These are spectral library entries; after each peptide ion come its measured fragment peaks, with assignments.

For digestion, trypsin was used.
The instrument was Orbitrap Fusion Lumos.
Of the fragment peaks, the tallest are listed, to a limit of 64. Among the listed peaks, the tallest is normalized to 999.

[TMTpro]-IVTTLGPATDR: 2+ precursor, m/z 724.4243
175.119,"169" y1
226.826,"96"
230.170,"23"
232.177,"23"
233.179,"42"
305.214,"98" cleaved tag
323.225,"17"
374.167,"24" y3-NH3
385.172,"19" internal PATD
390.303,"100" a1
392.247,"16"
418.298,"228" b1
451.320,"65"
479.743,"21"
488.747,"20"
493.740,"16"
494.244,"18"
499.250,"18"
502.748,"26"
517.366,"95" b2
521.288,"51"
538.351,"84"
542.255,"26" y5-NH3
559.280,"48" y5
593.800,"30"
599.277,"46" y6-NH3
602.800,"18"
616.303,"68" y6
618.413,"50" b3
634.374,"31"
649.383,"16"
667.396,"82"
693.407,"17"
701.451,"37" b4-H2O
702.412,"71"
715.421,"47" p-H2O 2+
719.461,"81" b4
729.388,"31" y7
749.403,"24"
766.461,"32"
804.551,"18" a5
814.533,"28" b5-H2O
830.433,"41" y8
832.546,"57" b5
889.566,"103" b6
895.502,"19"
903.438,"27"
931.481,"121" y9
986.469,"47"
1004.486,"80"
1030.551,"250" y10
1103.552,"22"
1112.589,"18"
1113.593,"31"
1143.633,"47"
1215.675,"56"
1243.679,"74"
1269.688,"87"
1286.706,"563"
1287.705,"999"
1291.717,"279"
1314.705,"22"
1315.697,"36"
1316.708,"49"
Estimated confidence: 99%

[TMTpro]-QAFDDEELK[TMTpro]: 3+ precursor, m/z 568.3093
226.810,"103"
226.825,"703"
230.170,"71"
233.180,"59"
245.076,"78"
247.128,"146"
288.178,"58"
305.214,"281" cleaved tag
323.225,"67"
352.700,"112"
353.200,"119"
353.884,"65"
354.218,"145"
362.236,"112"
376.253,"81"
378.129,"61" internal FDD
388.288,"145"
413.741,"67"
432.253,"63"
433.272,"303" b1
440.283,"147"
451.319,"999" y1
476.312,"76" a2
476.807,"77"
480.941,"61"
497.303,"173"
504.311,"584" b2
504.353,"73"
525.299,"149"
548.300,"133"
564.403,"340" y2
575.351,"123"
576.339,"100"
577.314,"87"
651.378,"207" b3
651.819,"53"
661.421,"62"
669.887,"69"
670.141,"49"
675.437,"83" y3-H2O
680.393,"50"
689.416,"164"
693.443,"131" y3
704.391,"188"
705.393,"245"
727.466,"56"
745.435,"72"
755.337,"86"
766.404,"211" b4
771.452,"63"
774.430,"85"
775.426,"376"
776.430,"636"
826.374,"74"
835.238,"49"
839.472,"65"
857.957,"49"
881.427,"246" b5
889.513,"139"
912.677,"47"
1010.477,"102" b6
1048.517,"53"
1139.514,"115" b7
1156.021,"47"
Estimated confidence: 99%